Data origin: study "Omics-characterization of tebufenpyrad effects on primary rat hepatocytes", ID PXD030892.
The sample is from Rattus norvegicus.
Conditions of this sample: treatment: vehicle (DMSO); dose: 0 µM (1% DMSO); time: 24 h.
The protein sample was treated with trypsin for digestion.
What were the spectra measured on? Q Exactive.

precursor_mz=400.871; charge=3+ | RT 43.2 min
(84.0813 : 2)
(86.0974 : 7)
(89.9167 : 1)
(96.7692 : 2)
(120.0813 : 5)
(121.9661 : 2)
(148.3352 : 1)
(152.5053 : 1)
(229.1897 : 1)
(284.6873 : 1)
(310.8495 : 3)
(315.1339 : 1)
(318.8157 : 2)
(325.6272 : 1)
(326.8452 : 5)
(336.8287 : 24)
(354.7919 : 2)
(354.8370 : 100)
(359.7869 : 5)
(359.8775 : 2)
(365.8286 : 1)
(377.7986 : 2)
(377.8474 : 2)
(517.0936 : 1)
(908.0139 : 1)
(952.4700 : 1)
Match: EANAQGLTSGPR
Confidence in the match: uncertain
Precursor neutral mass: 1199.591 Da
What each peak is:
ion	m/z
immonium L/I	86.0974
b3+	315.1339